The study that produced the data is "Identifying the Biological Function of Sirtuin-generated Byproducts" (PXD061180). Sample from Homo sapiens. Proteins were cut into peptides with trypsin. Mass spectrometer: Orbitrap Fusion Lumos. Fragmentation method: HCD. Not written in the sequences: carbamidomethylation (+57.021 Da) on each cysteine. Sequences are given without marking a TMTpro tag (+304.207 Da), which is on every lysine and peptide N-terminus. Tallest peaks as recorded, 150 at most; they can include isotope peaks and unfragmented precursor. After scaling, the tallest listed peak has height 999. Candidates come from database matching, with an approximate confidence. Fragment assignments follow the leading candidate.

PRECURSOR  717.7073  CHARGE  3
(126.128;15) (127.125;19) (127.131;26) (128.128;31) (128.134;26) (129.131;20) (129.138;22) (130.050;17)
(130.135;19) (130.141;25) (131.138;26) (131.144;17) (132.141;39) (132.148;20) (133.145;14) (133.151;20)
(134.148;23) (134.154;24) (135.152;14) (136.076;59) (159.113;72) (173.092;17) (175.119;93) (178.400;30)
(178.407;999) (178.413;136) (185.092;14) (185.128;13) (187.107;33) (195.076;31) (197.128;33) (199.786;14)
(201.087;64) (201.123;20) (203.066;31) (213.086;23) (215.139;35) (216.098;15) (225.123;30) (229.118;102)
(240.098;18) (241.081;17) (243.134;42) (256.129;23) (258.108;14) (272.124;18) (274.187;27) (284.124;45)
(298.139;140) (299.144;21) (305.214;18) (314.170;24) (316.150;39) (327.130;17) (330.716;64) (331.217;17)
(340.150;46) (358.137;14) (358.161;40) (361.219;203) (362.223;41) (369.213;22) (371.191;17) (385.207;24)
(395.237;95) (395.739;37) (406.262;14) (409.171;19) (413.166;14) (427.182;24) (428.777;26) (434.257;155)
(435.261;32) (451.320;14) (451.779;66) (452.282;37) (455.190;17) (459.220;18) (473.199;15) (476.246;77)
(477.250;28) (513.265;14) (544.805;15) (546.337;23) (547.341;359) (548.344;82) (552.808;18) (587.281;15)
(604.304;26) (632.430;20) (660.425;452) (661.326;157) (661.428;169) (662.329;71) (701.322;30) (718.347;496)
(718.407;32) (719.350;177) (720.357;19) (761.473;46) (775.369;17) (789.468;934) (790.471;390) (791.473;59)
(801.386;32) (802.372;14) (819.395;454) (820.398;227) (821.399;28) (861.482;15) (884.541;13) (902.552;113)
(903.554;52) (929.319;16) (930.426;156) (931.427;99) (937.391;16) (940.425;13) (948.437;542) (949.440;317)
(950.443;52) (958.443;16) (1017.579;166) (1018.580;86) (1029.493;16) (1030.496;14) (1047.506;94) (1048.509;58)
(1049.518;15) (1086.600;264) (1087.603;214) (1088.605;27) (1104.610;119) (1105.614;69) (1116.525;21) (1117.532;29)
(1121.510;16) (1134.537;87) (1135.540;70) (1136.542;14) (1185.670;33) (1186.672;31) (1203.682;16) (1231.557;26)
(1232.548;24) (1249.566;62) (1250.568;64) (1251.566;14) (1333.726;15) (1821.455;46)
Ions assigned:
| m/z | ion |
|---|---|
| 126.13 | reporter ion |
| 127.13 | reporter ion |
| 127.13 | reporter ion |
| 128.13 | reporter ion |
| 128.13 | reporter ion |
| 129.13 | reporter ion |
| 129.14 | reporter ion |
| 130.14 | reporter ion |
| 130.14 | reporter ion |
| 131.14 | reporter ion |
| 131.14 | reporter ion |
| 132.14 | reporter ion |
| 132.15 | reporter ion |
| 133.15 | reporter ion |
| 133.15 | reporter ion |
| 134.15 | reporter ion |
| 134.15 | reporter ion |
| 135.15 | reporter ion |
| 159.11 | int SV-CO |
| 175.12 | y1 |
| 187.11 | int SV |
| 201.12 | int LD-CO |
| 203.07 | int DS |
| 215.14 | int LE-CO |
| 216.10 | int TGG |
| 225.12 | int LE-H2O |
| 229.12 | int LD |
| 243.13 | int LE |
| 274.19 | y2 |
| 298.14 | int LDS-H2O |
| 299.14 | int LDS-H2O isotope |
| 305.21 | whole tag |
| 316.15 | int LDS |
| 340.15 | int ELD-H2O |
| 358.14 | int GGQD |
| 358.16 | int ELD |
| 361.22 | y3 |
| 362.22 | y3 isotope |
| 406.26 | a1 |
| 434.26 | b1 |
| 435.26 | b1 isotope |
| 459.22 | y4-NH3 |
| 476.25 | y4 |
| 477.25 | y4 isotope |
| 547.34 | b2 |
| 548.34 | b2 isotope |
| 587.28 | y5-NH3 |
| 604.30 | y5 |
| 632.43 | a3 |
| 660.43 | b3 |
| 661.33 | y6 |
| 661.43 | b3 isotope |
| 662.33 | y6 isotope |
| 701.32 | y7-NH3 |
| 761.47 | a4 |
| 789.47 | b4 |
| 790.47 | b4 isotope |
| 791.47 | b4 2nd isotope |
| 801.39 | y8-H2O |
| 802.37 | y8-NH3 |
| 819.40 | y8 |
| 820.40 | y8 isotope |
| 821.40 | y8 2nd isotope |
| 884.54 | b5-H2O |
| 902.55 | b5 |
| 903.55 | b5 isotope |
| 930.43 | y9-H2O |
| 931.43 | y9-H2O isotope |
| 948.44 | y9 |
| 949.44 | y9 isotope |
| 950.44 | y9 2nd isotope |
| 1017.58 | b6 |
| 1018.58 | b6 isotope |
| 1029.49 | y10-H2O |
| 1030.50 | y10-H2O isotope |
| 1047.51 | y10 |
| 1048.51 | y10 isotope |
| 1049.52 | y10 2nd isotope |
| 1086.60 | b7-H2O |
| 1087.60 | b7-H2O isotope |
| 1088.61 | b7-H2O 2nd isotope |
| 1104.61 | b7 |
| 1105.61 | b7 isotope |
| 1116.53 | y11-H2O |
| 1117.53 | y11-H2O isotope |
| 1134.54 | y11 |
| 1135.54 | y11 isotope |
| 1136.54 | y11 2nd isotope |
| 1185.67 | b8-H2O |
| 1186.67 | b8-H2O isotope |
| 1203.68 | b8 |
| 1231.56 | y12-H2O |
| 1249.57 | y12 |
| 1250.57 | y12 isotope |
| 1251.57 | y12 2nd isotope |
Ranked matches:
* ELLELDSVETGGQDSVR	99%
Modified residues: only the fixed ones | Elemental formula: C84[13C]7H152N22[15N]2O35 | Precursor error: -1.2 ppm | Bonds covered: 15 of 16 | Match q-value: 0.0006 | Source protein: BAG family molecular chaperone regulator 4 (BAG4, O95429) | Protein positions: 419-435 | Precursor neutral mass: 2150.100 Da | Residues the ladder does not order: T10-G11